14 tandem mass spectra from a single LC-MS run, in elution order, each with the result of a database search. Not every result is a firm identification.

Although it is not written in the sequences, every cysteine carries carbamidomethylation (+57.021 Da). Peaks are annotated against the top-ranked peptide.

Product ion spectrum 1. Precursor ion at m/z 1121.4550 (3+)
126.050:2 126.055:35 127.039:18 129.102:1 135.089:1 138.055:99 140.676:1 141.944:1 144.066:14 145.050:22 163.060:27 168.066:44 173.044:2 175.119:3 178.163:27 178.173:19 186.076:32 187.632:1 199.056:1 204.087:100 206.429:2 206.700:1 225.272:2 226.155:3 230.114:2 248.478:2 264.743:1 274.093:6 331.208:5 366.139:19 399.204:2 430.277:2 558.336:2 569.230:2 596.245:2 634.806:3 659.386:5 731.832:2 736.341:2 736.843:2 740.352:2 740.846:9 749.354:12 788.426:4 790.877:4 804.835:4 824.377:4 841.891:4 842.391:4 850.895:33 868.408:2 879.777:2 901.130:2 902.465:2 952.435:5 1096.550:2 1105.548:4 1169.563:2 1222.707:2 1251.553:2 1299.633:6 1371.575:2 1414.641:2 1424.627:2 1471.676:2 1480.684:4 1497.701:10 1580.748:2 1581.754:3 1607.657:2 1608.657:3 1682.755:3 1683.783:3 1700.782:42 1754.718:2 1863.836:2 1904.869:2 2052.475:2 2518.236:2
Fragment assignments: 138.055 is HexNAc fragment oxonium, 144.066 is HexNAc fragment oxonium, 168.066 is HexNAc-2H2O oxonium, 175.119 is y(1)+, 186.076 is HexNAc-H2O oxonium, 204.087 is HexNAc oxonium, 230.114 is b(2)+, 331.208 is y(3)+, 366.139 is HexHexNAc oxonium, 430.277 is y(4)+, 558.336 is y(5)+, 596.245 is b(6)+, 634.806 is y(12)++, 659.386 is y(6)+, 749.354 is Y0++, 788.426 is y(7)+, 850.895 is Y1++, 902.465 is y(8)+, 952.435 is Y2++, 1096.550 is y(10)+, 1497.701 is Y0+, 1700.782 is Y1+
ID: TQGDGHN(+1864.63)ETQVGVR
Est. probability: 90%
PTMs: an N-glycan of composition HexNAc2Hex9 on N7 | Calculated monoisotopic mass: 3361.3309 Da | Intensity explained: 62% | Backbone bonds with an ion: 9 of 13 | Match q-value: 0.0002 | Precursor neutral mass: 3361.343 Da

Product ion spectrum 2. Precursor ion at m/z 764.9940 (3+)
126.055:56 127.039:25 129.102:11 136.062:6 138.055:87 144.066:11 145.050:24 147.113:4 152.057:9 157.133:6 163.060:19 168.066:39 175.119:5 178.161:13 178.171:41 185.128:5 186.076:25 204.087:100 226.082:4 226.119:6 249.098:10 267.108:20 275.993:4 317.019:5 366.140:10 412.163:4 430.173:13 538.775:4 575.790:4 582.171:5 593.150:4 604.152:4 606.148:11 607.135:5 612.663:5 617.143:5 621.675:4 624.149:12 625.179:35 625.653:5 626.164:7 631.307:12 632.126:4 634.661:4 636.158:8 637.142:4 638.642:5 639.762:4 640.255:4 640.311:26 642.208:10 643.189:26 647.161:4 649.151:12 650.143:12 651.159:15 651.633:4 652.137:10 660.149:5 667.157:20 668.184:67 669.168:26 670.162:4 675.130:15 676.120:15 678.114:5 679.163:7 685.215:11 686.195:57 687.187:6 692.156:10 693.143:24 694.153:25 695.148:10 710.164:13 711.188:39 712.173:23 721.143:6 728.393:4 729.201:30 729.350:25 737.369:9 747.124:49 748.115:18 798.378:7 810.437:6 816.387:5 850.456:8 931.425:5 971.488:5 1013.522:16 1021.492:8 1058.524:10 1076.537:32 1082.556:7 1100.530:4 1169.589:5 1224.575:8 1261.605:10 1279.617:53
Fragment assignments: 129.102 is y(1)-H2O+, 138.055 is HexNAc fragment oxonium, 144.066 is HexNAc fragment oxonium, 147.113 is y(1)+, 168.066 is HexNAc-2H2O oxonium, 186.076 is HexNAc-H2O oxonium, 204.087 is HexNAc oxonium, 249.098 is b(2)-H2O+, 267.108 is b(2)+, 366.140 is HexHexNAc oxonium, 412.163 is b(3)-H2O+, 430.173 is b(3)+, 538.775 is Y0++, 640.311 is Y1++, 798.378 is b(7)-H2O+, 810.437 is y(7)+, 816.387 is b(7)+, 1076.537 is Y0+, 1279.617 is Y1+
ID: EHYLSSVN(+1216.42)K
Est. probability: 90%
PTMs: an N-glycan of composition HexNAc2Hex5 on N8 | Calculated monoisotopic mass: 2291.9527 Da | Intensity explained: 30% | Backbone bonds with an ion: 4 of 8 | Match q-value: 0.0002 | Precursor neutral mass: 2291.960 Da

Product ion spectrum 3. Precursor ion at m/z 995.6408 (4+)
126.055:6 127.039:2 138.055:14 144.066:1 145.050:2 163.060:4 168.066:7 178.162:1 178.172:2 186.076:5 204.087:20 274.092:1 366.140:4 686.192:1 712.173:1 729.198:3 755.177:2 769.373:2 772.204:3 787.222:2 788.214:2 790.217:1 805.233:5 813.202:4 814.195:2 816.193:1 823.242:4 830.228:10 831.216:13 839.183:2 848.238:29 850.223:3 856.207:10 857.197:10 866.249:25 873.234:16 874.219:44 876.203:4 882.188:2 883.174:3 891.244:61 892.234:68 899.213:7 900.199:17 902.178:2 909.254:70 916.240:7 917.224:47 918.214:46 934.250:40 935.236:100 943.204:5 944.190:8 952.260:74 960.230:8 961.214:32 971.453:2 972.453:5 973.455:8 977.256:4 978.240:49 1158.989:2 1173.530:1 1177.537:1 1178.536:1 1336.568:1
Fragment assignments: no ion series assigned
ID: unassigned
Precursor neutral mass: 3978.534 Da

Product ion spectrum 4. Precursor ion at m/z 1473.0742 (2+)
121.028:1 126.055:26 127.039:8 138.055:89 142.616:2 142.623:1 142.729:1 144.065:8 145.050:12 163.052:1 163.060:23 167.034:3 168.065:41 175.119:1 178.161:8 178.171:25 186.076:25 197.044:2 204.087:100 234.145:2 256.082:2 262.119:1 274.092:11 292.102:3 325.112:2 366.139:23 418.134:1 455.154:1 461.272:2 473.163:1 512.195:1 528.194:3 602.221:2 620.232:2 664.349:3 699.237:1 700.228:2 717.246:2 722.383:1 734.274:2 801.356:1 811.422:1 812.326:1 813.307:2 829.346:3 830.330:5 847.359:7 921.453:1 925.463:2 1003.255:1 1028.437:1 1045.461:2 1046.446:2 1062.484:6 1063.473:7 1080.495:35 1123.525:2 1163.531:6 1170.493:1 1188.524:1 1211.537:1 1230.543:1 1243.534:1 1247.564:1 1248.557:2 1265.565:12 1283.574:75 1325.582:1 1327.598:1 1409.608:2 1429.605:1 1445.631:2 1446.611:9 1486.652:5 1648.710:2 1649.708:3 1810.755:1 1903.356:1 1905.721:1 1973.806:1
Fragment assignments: 138.055 is HexNAc fragment oxonium, 144.065 is HexNAc fragment oxonium, 168.065 is HexNAc-2H2O oxonium, 186.076 is HexNAc-H2O oxonium, 204.087 is HexNAc oxonium, 234.145 is y(2)+, 262.119 is internal NF, 366.139 is HexHexNAc oxonium, 455.154 is b(4)-H2O+, 461.272 is y(4)+, 473.163 is b(4)+, 528.194 is Hex2HexNAc oxonium, 602.221 is b(5)-H2O+, 620.232 is b(5)+, 717.246 is b(6)-NH3+, 722.383 is y(6)+, 734.274 is b(6)+, 829.346 is b(7)-H2O+, 830.330 is b(7)-NH3+, 847.359 is b(7)+, 1080.495 is Y0+, 1283.574 is Y1+, 1486.652 is Y2+, 1648.710 is Y3+, 1649.708 is Y3+ 13C, 1810.755 is Y4+
ID: ENDNFNISK with an N-glycan of about 1865 Da, composition not settled
Est. probability: 90%
Precursor neutral mass: 2944.134 Da

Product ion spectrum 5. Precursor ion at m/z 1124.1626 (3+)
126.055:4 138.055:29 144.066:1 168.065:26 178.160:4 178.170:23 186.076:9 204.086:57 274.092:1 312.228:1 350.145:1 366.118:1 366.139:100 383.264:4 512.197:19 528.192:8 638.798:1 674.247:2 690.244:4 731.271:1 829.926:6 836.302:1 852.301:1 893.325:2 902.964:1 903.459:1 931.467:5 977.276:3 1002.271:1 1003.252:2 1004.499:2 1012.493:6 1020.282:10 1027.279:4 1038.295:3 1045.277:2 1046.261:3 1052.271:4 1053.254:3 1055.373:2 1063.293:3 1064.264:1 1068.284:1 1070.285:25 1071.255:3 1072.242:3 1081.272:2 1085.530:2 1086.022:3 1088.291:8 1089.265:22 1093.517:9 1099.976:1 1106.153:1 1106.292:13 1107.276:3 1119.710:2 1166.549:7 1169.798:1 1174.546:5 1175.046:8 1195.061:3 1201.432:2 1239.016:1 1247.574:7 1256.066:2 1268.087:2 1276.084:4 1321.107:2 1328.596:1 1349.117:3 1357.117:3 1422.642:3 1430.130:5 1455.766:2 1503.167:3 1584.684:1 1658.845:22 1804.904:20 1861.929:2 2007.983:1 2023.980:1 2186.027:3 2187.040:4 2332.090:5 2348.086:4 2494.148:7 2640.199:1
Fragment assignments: no ion series assigned
ID: no reliable match
Precursor neutral mass: 3369.466 Da

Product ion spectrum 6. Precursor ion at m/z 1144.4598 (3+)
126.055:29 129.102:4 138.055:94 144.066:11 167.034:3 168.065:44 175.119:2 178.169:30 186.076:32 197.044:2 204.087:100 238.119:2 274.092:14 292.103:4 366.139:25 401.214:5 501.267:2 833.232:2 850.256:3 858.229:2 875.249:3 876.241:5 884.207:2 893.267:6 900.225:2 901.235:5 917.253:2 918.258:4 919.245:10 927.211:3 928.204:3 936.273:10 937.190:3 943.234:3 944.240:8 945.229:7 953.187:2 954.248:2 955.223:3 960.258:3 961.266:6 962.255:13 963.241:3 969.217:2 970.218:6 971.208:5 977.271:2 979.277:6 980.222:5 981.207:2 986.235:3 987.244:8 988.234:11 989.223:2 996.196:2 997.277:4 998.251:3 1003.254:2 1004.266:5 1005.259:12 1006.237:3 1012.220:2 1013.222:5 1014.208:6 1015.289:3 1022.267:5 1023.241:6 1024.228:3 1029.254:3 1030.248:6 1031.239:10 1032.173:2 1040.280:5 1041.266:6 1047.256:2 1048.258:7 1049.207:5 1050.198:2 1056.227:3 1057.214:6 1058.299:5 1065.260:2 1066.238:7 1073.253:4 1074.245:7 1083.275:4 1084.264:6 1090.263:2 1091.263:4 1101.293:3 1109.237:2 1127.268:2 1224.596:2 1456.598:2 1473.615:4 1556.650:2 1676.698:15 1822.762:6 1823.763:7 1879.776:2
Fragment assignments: no ion series assigned
ID: none found
Precursor neutral mass: 3430.358 Da

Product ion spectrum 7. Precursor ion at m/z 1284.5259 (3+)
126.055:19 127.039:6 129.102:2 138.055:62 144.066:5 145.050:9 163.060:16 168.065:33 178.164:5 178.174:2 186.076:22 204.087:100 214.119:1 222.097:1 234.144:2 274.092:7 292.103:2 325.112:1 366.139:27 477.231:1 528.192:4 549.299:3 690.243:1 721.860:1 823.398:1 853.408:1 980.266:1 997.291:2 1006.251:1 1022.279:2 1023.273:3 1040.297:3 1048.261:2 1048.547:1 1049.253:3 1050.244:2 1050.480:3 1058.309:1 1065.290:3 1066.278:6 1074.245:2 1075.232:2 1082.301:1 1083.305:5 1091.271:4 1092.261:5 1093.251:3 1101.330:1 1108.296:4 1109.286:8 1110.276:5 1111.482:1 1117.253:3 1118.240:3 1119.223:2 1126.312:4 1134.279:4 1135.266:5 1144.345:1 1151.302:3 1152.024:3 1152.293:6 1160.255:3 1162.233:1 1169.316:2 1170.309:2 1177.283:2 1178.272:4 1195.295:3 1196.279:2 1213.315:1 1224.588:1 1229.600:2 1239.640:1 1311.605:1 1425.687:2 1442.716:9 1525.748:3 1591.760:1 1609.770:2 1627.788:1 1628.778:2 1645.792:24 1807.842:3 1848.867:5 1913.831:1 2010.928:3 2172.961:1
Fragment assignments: 129.102 is y(1)-H2O+, 138.055 is HexNAc fragment oxonium, 144.066 is HexNAc fragment oxonium, 168.065 is HexNAc-2H2O oxonium, 186.076 is HexNAc-H2O oxonium, 204.087 is HexNAc oxonium, 234.144 is y(2)+, 274.092 is NeuAc-H2O oxonium, 292.103 is NeuAc oxonium, 366.139 is HexHexNAc oxonium, 477.231 is y(4)+, 528.192 is Hex2HexNAc oxonium, 853.408 is y(7)+, 1050.480 is Y0++, 1111.482 is y(9)+, 1152.024 is Y1++, 1224.588 is y(10)+, 1311.605 is y(11)+
ID: KVCTGN(+1751.62)ESLEENYVQDSK
Est. probability: 90%
PTMs: an N-glycan of composition HexNAc4Hex4NeuAc1 on N6 | Calculated monoisotopic mass: 3850.5719 Da | Intensity explained: 53% | Backbone bonds with an ion: 6 of 17 | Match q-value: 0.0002 | Precursor neutral mass: 3850.556 Da

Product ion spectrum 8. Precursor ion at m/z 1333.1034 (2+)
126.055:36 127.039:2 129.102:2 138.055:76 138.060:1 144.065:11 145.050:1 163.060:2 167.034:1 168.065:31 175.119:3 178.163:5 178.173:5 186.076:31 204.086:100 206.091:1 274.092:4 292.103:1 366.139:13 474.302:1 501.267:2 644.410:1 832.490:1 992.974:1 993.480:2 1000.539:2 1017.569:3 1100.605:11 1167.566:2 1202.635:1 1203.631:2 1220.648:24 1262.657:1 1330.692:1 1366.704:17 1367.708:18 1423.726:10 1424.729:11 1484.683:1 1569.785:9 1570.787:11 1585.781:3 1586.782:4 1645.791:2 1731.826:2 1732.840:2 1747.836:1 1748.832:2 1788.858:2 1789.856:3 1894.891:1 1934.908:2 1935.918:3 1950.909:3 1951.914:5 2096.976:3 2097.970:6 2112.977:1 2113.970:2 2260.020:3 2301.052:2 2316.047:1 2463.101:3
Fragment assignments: 138.055 is HexNAc fragment oxonium, 144.065 is HexNAc fragment oxonium, 168.065 is HexNAc-2H2O oxonium, 175.119 is y(1)+, 186.076 is HexNAc-H2O oxonium, 204.086 is HexNAc oxonium, 366.139 is HexHexNAc oxonium, 474.302 is y(4)+, 644.410 is y(6)+, 832.490 is y(8)+, 1017.569 is Y0+, 1220.648 is Y1+, 1366.704 is Y1+Fuc+, 1367.708 is Y1+Fuc+ 13C, 1423.726 is Y2+, 1424.729 is Y2+ 13C, 1569.785 is Y2+Fuc+, 1570.787 is Y2+Fuc+ 13C, 1585.781 is Y3+, 1586.782 is Y3+ 13C, 1747.836 is Y4+, 1748.832 is Y4+ 13C
ID: ANSTGILSVR, glycosylated (about 1648 Da of glycan, composition uncertain)
Est. probability: 90%
Precursor neutral mass: 2664.192 Da

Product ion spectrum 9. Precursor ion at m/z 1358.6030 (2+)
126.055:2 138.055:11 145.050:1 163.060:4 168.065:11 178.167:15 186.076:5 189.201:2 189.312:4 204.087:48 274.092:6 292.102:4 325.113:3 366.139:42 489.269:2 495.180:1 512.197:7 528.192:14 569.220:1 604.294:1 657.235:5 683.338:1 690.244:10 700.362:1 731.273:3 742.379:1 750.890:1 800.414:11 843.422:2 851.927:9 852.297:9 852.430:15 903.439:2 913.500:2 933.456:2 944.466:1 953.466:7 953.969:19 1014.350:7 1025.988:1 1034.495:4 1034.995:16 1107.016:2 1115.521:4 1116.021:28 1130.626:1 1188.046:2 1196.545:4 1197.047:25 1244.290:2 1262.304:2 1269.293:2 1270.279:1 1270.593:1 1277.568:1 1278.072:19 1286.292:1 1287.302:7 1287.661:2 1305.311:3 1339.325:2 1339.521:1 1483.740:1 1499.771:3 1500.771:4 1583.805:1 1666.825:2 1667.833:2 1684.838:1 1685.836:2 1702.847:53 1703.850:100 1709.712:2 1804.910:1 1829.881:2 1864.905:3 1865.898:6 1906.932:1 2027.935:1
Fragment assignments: 138.055 is HexNAc fragment oxonium, 168.065 is HexNAc-2H2O oxonium, 186.076 is HexNAc-H2O oxonium, 204.087 is HexNAc oxonium, 366.139 is HexHexNAc oxonium, 489.269 is y(5)+, 528.192 is Hex2HexNAc oxonium, 604.294 is y(6)+, 683.338 is b(7)-NH3+, 700.362 is b(7)+, 800.414 is y(8)+, 851.927 is Y1++, 852.430 is Y1++ 13C, 913.500 is y(9)+, 953.466 is Y2++, 1034.495 is Y3++, 1115.521 is Y4++, 1196.545 is Y5++, 1499.771 is Y0+, 1500.771 is Y0+ 13C, 1702.847 is Y1+, 1703.850 is Y1+ 13C
ID: VNSSQALPVDGGEVK with an N-glycan of about 1216 Da, composition not settled
Est. probability: 90%
Precursor neutral mass: 2715.191 Da

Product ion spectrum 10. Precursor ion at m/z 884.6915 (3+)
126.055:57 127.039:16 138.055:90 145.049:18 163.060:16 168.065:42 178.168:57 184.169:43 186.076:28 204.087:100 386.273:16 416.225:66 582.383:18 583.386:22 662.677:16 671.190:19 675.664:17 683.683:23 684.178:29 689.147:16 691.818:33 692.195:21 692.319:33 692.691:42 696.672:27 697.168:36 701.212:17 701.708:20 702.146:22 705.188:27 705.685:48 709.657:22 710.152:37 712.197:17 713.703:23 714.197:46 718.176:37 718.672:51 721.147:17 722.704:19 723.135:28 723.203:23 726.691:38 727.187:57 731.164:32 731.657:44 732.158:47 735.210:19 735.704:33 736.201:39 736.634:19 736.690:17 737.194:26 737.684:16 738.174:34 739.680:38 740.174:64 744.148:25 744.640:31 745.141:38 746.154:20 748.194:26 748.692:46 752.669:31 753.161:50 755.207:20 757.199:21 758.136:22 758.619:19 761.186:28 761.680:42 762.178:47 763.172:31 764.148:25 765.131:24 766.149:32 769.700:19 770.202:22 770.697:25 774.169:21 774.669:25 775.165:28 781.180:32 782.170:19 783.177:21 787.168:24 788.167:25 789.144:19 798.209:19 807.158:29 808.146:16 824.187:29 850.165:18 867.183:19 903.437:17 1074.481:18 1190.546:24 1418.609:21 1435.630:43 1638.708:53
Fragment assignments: 138.055 is HexNAc fragment oxonium, 168.065 is HexNAc-2H2O oxonium, 186.076 is HexNAc-H2O oxonium, 204.087 is HexNAc oxonium, 416.225 is y(4)+, 903.437 is y(8)+, 1190.546 is y(11)+, 1435.630 is Y0+, 1638.708 is Y1+
ID: MN(+1216.42)GTEMNLEPGSR
Est. probability: 90%
PTMs: an N-glycan of composition HexNAc2Hex5 on N2 | Calculated monoisotopic mass: 2651.0460 Da | Intensity explained: 15% | Backbone bonds with an ion: 3 of 12 | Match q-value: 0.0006 | Precursor neutral mass: 2651.053 Da

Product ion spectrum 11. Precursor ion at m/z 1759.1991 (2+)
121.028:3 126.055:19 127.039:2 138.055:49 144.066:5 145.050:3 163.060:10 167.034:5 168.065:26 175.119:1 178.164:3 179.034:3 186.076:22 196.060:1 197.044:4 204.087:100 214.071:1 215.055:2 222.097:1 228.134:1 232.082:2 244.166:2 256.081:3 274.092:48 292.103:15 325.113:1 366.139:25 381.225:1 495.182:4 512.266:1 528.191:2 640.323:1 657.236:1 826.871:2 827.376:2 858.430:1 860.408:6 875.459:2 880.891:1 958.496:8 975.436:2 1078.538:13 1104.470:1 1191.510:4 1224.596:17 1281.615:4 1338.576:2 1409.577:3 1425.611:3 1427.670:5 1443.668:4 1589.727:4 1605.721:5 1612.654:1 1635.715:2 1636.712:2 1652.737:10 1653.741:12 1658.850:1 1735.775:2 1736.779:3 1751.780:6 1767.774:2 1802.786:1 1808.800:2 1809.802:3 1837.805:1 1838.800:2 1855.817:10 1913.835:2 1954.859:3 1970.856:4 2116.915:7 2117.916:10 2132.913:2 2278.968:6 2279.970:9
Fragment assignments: 138.055 is HexNAc fragment oxonium, 144.066 is HexNAc fragment oxonium, 168.065 is HexNAc-2H2O oxonium, 186.076 is HexNAc-H2O oxonium, 204.087 is HexNAc oxonium, 228.134 is b(2)+, 244.166 is y(2)+, 366.139 is HexHexNAc oxonium, 381.225 is y(3)+, 512.266 is y(4)+, 528.191 is Hex2HexNAc oxonium, 640.323 is y(5)+, 826.871 is Y0++, 827.376 is Y0++ 13C, 860.408 is y(7)+, 975.436 is y(8)+, 1104.470 is y(9)+, 1191.510 is y(10)+, 1338.576 is y(11)+, 1409.577 is b(12)+, 1425.611 is y(12)+, 1652.737 is Y0+, 1653.741 is Y0+ 13C, 1855.817 is Y1+
ID: NLSFSEDGYQMHPK, glycosylated (about 1865 Da of glycan, composition uncertain)
Est. probability: 90%
Precursor neutral mass: 3516.384 Da

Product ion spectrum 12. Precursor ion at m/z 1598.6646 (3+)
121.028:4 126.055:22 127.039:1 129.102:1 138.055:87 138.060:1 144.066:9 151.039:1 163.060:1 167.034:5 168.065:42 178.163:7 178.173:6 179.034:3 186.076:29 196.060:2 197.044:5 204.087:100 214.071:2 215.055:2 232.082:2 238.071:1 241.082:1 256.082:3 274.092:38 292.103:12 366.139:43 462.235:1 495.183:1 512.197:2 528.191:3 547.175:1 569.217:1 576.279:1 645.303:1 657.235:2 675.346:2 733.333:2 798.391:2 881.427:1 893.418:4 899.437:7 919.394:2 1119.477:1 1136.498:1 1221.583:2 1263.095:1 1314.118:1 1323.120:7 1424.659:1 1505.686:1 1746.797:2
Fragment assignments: 129.102 is y(1)-H2O+, 138.055 is HexNAc fragment oxonium, 144.066 is HexNAc fragment oxonium, 168.065 is HexNAc-2H2O oxonium, 186.076 is HexNAc-H2O oxonium, 204.087 is HexNAc oxonium, 274.092 is NeuAc-H2O oxonium, 292.103 is NeuAc oxonium, 366.139 is HexHexNAc oxonium, 462.235 is y(3)+, 512.197 is HexHexNAcFuc oxonium, 528.191 is Hex2HexNAc oxonium, 576.279 is y(4)+, 657.235 is HexHexNAcNeuAc oxonium, 675.346 is y(5)+, 798.391 is b(7)+, 881.427 is b(8)-H2O+, 899.437 is b(8)+, 1119.477 is y(9)-NH3+, 1136.498 is y(9)+, 1221.583 is Y0++, 1323.120 is Y1++, 1424.659 is Y2++, 1505.686 is Y3++
ID: LNQASFHTPPN(+2350.83)VSVCDVNWEK isolated at M+1
Est. probability: 90%
PTMs: an N-glycan of composition HexNAc4Hex5Fuc1NeuAc2 on N11 | Calculated monoisotopic mass: 4791.9737 Da | Intensity explained: 82% | Backbone bonds with an ion: 6 of 20 | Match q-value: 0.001 | Precursor neutral mass: 4792.972 Da (M+1 peak)

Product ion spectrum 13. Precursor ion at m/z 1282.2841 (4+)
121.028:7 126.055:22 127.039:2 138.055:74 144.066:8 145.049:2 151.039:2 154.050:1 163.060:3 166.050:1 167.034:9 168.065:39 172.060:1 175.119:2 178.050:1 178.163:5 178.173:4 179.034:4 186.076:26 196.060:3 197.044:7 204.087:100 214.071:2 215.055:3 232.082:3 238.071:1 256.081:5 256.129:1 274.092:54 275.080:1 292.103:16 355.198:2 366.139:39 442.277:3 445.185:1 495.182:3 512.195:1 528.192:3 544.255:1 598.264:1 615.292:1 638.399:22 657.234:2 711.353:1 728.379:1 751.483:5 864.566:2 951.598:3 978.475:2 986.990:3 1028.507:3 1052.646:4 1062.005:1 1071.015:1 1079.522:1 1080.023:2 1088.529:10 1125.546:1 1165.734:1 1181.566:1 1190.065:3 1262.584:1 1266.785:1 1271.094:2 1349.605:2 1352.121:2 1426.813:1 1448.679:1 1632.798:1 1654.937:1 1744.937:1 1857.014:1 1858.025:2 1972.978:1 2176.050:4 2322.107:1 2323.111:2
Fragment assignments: 138.055 is HexNAc fragment oxonium, 144.066 is HexNAc fragment oxonium, 168.065 is HexNAc-2H2O oxonium, 175.119 is y(1)+, 186.076 is HexNAc-H2O oxonium, 204.087 is HexNAc oxonium, 274.092 is NeuAc-H2O oxonium, 275.080 is b(2)+, 292.103 is NeuAc oxonium, 366.139 is HexHexNAc oxonium, 445.185 is b(4)+, 512.195 is HexHexNAcFuc oxonium, 528.192 is Hex2HexNAc oxonium, 544.255 is b(5)+, 598.264 is b(6)-NH3+, 615.292 is b(6)+, 657.234 is HexHexNAcNeuAc oxonium, 711.353 is b(7)-NH3+, 728.379 is b(7)+, 986.990 is Y0++, 1088.529 is Y1++, 1190.065 is Y2++, 1271.094 is Y3++, 1352.121 is Y4++, 1972.978 is Y0+, 2176.050 is Y1+, 2322.107 is Y1+Fuc+, 2323.111 is Y1+Fuc+ 13C
ID: CNLGVAIVSMVNNSTTHR plus an N-glycan near 3153 Da; its composition is open
Est. probability: 90%
Precursor neutral mass: 5125.107 Da

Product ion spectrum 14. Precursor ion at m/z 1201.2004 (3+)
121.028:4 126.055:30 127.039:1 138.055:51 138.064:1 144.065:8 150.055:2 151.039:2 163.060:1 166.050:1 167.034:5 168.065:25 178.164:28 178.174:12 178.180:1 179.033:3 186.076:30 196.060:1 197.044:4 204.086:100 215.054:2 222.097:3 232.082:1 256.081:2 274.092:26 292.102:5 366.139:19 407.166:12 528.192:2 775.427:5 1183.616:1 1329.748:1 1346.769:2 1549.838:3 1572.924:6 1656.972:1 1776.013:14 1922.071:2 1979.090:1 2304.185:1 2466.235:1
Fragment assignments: no ion series assigned
ID: unidentified
Precursor neutral mass: 3600.579 Da

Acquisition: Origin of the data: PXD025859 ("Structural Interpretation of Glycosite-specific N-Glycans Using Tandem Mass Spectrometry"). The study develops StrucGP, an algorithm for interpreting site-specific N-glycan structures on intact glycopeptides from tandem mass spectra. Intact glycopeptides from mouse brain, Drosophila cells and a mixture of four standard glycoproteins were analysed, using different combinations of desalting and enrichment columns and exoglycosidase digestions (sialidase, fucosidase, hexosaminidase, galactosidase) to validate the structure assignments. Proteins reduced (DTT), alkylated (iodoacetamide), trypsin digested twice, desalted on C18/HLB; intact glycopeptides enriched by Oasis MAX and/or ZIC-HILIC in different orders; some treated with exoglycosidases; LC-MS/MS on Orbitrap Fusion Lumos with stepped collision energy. The sample: organism: Mus musculus; material: brain; treatment: untreated; extract: C18 desalting, MAX then HILIC glycopeptide enrichment. The protease used was trypsin. MS instrument: Orbitrap Fusion Lumos | fragmentation: HCD.